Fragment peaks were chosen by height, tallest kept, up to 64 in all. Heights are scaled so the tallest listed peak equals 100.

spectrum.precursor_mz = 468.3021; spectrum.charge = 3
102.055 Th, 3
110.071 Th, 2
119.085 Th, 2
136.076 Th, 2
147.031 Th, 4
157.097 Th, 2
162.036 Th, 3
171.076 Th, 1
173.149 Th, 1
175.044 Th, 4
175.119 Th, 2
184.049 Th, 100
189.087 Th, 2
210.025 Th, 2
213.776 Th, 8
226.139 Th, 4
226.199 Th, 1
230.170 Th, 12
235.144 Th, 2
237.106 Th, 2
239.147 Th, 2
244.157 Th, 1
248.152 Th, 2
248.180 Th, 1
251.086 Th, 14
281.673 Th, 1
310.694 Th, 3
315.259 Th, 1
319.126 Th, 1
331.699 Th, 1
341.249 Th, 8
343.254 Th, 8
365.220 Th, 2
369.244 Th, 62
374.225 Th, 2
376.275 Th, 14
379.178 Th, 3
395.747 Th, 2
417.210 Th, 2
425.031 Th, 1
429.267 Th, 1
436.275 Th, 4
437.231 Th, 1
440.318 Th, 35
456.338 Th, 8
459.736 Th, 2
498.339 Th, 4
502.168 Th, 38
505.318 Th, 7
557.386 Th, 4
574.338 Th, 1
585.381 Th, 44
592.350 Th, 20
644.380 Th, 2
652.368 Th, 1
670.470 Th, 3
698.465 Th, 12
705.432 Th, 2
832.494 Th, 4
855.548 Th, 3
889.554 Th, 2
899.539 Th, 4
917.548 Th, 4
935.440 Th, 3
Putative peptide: [TMT6plex]-LIEILSEK[TMT6plex]
Estimated confidence: 0.99
Lower-ranked matches: nothing close
Modifications: a TMT 6/10/11-plex tag on the N-terminus and a TMT 6/10/11-plex tag on K8 | Chemical formula: C59[13C]8H117N11[15N]2O18 | Calculated mass: 1401.8849 Da | Mass error: -0.3 ppm | Bonds covered: 7 of 7 | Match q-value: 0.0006 | Source protein: Ribosome-binding protein 1 (RRBP1, Q9P2E9) | Measured neutral mass: 1401.884 Da
Fragment annotation:
102.055 Th, 3 "imm(E)"
110.071 Th, 2 "?"
119.085 Th, 2 "?"
136.076 Th, 2 "?"
147.031 Th, 4 "?"
157.097 Th, 2 "?"
162.036 Th, 3 "?"
171.076 Th, 1 "?"
173.149 Th, 1 "?"
175.044 Th, 4 "?"
175.119 Th, 2 "?"
184.049 Th, 100 "?"
189.087 Th, 2 "?"
210.025 Th, 2 "?"
213.776 Th, 8 "?"
226.139 Th, 4 "?"
226.199 Th, 1 "?"
230.170 Th, 12 "intact tag"
235.144 Th, 2 "?"
237.106 Th, 2 "?"
239.147 Th, 2 "?"
244.157 Th, 1 "y2-18^2"
248.152 Th, 2 "?"
248.180 Th, 1 "?"
251.086 Th, 14 "?"
281.673 Th, 1 "?"
310.694 Th, 3 "?"
315.259 Th, 1 "a1"
319.126 Th, 1 "?"
331.699 Th, 1 "?"
341.249 Th, 8 "?"
343.254 Th, 8 "b1"
365.220 Th, 2 "?"
369.244 Th, 62 "?"
374.225 Th, 2 "?"
376.275 Th, 14 "y1"
379.178 Th, 3 "?"
395.747 Th, 2 "?"
417.210 Th, 2 "?"
425.031 Th, 1 "?"
429.267 Th, 1 "?"
436.275 Th, 4 "?"
437.231 Th, 1 "?"
440.318 Th, 35 "?"
456.338 Th, 8 "b2"
459.736 Th, 2 "?"
498.339 Th, 4 "?"
502.168 Th, 38 "?"
505.318 Th, 7 "y2"
557.386 Th, 4 "a3"
574.338 Th, 1 "y3-18"
585.381 Th, 44 "b3"
592.350 Th, 20 "y3"
644.380 Th, 2 "?"
652.368 Th, 1 "?"
670.470 Th, 3 "a4"
698.465 Th, 12 "b4"
705.432 Th, 2 "y4"
832.494 Th, 4 "?"
855.548 Th, 3 "?"
889.554 Th, 2 "?"
899.539 Th, 4 "?"
917.548 Th, 4 "?"
935.440 Th, 3 "?"

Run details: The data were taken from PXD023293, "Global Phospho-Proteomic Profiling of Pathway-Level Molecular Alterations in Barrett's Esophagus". The sample material stems from Homo sapiens. Experimental condition: material: esophageal biopsy; multiplexed: Barrett's esophagus, paired adjacent normal and non-Barrett's control biopsies. Protein cleavage by trypsin. Spectrometer: Q Exactive HF-X. Note that fragments of known charge are reported as if singly charged.